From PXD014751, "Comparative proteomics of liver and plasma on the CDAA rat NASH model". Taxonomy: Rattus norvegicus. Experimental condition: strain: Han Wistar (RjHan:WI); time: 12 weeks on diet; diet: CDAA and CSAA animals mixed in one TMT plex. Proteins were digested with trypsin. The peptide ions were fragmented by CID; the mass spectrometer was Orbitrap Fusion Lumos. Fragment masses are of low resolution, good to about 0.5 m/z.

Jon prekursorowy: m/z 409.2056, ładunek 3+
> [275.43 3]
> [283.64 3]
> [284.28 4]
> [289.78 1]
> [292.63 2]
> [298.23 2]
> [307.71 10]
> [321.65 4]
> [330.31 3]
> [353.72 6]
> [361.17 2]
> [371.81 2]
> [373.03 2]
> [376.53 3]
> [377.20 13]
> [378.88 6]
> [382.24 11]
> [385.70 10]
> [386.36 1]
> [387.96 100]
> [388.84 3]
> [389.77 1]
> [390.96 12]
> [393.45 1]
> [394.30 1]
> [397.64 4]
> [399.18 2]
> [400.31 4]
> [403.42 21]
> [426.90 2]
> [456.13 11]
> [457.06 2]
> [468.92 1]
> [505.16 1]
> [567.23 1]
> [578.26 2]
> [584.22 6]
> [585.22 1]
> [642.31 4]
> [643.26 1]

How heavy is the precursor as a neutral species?
That works out to 1224.595 Da: (m/z − 1.00728) × 3.

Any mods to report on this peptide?
Yes, it is modified: a TMT 6/10/11-plex tag on the N-terminus and oxidation on M1.

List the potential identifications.
- (tmt)-M(ox)QHQGHSR (0.99)

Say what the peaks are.
p-H2O+++ = 403.42; b1+ = 377.20; y4+ = 456.13; y3-NH3+ = 382.24; b4++ = 385.70; y5+ = 584.22; b3++ = 321.65; b3+ = 642.31; y3+ = 399.18; y4+ iso1 = 457.06; y5+ iso1 = 585.22; b3+ iso1 = 643.26

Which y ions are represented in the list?
y3, y4 and y5.